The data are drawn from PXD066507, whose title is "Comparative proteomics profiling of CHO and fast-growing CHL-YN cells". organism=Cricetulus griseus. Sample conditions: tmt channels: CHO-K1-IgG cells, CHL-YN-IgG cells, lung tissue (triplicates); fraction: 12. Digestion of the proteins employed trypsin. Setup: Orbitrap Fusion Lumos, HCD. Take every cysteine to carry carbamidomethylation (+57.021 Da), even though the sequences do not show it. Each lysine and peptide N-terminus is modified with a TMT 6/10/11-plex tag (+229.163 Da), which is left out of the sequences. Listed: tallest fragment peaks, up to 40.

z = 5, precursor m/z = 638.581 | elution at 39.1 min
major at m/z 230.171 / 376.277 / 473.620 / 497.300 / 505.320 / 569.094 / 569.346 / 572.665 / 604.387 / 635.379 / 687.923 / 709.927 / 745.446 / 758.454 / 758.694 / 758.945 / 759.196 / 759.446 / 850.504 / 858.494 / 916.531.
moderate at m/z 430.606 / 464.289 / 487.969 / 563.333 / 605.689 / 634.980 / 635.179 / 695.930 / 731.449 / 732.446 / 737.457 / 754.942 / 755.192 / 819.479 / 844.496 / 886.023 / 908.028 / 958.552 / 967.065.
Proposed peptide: KESKEEAPEVTKPSQVEK
ID confidence: very strong
Formula: C127[13C]20H247N28[15N]5O43 | Calculated monoisotopic mass: 3187.8678 Da | Matched intensity: 65% | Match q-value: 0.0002 | Measured neutral mass: 3187.869 Da | Residues whose order the peaks leave open: K1-E5, P8-E9
Interpreted peaks: 230.17 (tag ion), 376.28 (y1), 430.61 (b5 3+), 473.62 (b6 3+), 497.30 (b7 3+), 505.32 (y2), 572.67 (b9 3+), 604.39 (y3), 605.69 (b10 3+), 634.98 (p-H2O 5+), 635.18 (p-NH3 5+), 635.38 (p-NH3 5+ M+1), 687.92 (y8 2+), 709.93 (b6 2+), 732.45 (y4), 737.46 (y9 2+), 745.45 (b7 2+), 758.45 (b12 3+), 819.48 (y5), 850.50 (y11 2+), 858.49 (b9 2+), 886.02 (y12 2+), 908.03 (b10 2+), 916.53 (y6), 958.55 (b11 2+)